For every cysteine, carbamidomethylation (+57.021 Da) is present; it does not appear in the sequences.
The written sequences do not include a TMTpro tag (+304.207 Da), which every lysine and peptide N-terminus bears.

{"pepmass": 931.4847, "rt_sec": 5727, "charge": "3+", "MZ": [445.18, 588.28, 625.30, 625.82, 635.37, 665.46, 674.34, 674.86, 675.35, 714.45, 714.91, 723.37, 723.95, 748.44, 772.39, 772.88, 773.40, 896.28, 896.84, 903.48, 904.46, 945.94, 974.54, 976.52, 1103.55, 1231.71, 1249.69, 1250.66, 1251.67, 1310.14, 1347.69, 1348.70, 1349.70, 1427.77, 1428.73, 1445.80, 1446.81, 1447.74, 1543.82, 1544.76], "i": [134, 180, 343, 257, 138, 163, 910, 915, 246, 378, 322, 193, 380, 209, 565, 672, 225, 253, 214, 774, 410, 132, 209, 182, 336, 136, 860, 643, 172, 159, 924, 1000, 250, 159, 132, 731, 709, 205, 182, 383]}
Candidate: SGSVLLDDGTPVPFEAPAFDAGGLR (0.90)
Mods: only the fixed ones; Elemental formula: C119[13C]7H195N29[15N]2O40; Theoretical neutral mass: 2791.4353 Da; Precursor mass error: -1.1 ppm; Share of listed intensity explained: 55%; Bond coverage: 11 of 24; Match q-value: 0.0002; Taxon: Streptomyces formicae; Precursor neutral mass: 2791.432 Da; Order taken from the database: S1-V4, L6-D7, D8-T10, P11-V12, P17-F19, D20-L24
Ions assigned:
588.28  y6
903.48  y9 +PAF
974.54  y10 +A
1103.55  y11 +E
625.82  y12 2+ +F
1347.69  y13 +P
674.34  y13 2+
1543.82  y15 +PV
772.88  y15 2+
635.37  b4
748.44  b5 +L
976.52  b7 +LD
1249.69  b10 +DGT
1445.80  b12 +PV
723.37  b12 2+
945.94  b16 2+
1310.14  b24 2+
665.46  y13-H2O 2+
1231.71  b10-H2O
1427.77  b12-H2O
714.45  b12-H2O 2+
904.46  y9 13C
1428.73  b12-H2O 13C

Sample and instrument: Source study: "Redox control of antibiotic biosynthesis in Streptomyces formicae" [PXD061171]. Sample source (organism): Streptomyces formicae. Conditions of this sample: material: whole-cell biomass; medium: SFM agar; time: 5 days growth. Protease for the digest: trypsin. Fragmentation was carried out by CID, with Orbitrap Eclipse as the instrument. Fragments were measured at unit resolution, so match them within 0.5 m/z.